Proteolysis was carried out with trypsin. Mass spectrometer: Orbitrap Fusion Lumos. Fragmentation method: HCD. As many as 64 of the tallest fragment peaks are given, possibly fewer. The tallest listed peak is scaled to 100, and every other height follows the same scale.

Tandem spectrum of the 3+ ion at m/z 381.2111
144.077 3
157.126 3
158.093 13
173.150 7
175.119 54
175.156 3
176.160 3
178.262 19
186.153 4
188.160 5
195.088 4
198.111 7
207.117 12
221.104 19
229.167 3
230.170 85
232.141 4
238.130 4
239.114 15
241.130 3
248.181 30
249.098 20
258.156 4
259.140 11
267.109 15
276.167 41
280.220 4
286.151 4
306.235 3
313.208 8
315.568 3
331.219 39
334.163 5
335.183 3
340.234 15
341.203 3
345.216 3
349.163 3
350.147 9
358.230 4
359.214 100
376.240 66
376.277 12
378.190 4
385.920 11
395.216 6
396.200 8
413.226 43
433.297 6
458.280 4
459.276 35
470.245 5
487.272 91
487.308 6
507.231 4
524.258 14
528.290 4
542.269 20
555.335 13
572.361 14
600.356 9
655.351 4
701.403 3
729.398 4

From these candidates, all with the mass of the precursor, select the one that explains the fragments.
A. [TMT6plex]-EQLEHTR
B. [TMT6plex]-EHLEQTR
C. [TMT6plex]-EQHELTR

(A)
Matches among the b and y ions: 10 for A, 3 for B and 5 for C.

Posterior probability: 99%
Fragment assignments: [(359.214, "b1"), (487.272, "b2"), (230.170, "cleaved tag"), (175.119, "y1"), (413.226, "y3"), (276.167, "y2"), (331.219, "a1"), (459.276, "a2"), (542.269, "y4"), (249.098, "internal-EH-H2O"), (221.104, "internal-HT-H2O"), (239.114, "internal-HT"), (267.109, "internal-EH"), (524.258, "y4-H2O"), (572.361, "a3"), (158.093, "y1-NH3"), (207.117, "y3^2+"), (259.140, "y2-NH3"), (600.356, "b3"), (396.200, "y3-NH3"), (198.111, "y3-H2O^2+"), (395.216, "y3-H2O"), (470.245, "b2-NH3"), (655.351, "y5"), (258.156, "y2-H2O"), (729.398, "b4"), (701.403, "a4")]